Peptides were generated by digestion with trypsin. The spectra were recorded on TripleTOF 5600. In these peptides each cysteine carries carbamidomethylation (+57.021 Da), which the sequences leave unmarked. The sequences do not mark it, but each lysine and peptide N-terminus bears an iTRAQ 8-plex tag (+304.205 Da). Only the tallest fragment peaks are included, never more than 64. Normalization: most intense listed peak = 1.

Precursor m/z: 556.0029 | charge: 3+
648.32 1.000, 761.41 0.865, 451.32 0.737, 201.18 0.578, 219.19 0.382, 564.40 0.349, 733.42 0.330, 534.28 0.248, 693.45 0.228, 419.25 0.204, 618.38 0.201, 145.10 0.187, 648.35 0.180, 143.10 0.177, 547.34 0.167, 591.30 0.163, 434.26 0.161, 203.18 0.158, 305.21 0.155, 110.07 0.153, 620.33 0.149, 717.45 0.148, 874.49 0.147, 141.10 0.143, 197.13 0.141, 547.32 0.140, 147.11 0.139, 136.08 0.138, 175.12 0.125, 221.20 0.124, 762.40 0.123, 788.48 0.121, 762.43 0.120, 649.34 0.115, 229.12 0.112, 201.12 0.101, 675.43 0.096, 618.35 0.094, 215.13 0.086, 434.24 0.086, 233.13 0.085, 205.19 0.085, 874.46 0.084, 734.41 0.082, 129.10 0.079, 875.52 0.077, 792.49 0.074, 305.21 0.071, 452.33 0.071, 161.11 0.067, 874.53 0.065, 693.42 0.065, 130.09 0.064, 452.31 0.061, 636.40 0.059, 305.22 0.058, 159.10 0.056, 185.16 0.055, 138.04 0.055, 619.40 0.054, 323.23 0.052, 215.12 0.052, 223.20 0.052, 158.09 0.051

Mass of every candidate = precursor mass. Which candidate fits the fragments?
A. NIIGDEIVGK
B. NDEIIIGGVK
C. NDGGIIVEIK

C (NDGGIIVEIK). The counts of b and y ions that match are 2 for A, 3 for B and 8 for C.

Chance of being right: 99%
Annotation: 648.32 is b4, 761.41 is b5, 451.32 is y1, 564.40 is y2, 534.28 is b2, 419.25 is b1, 591.30 is b3, 620.33 is a4, 874.49 is b6, 675.43 is y3-H2O, 305.21 is cleaved tag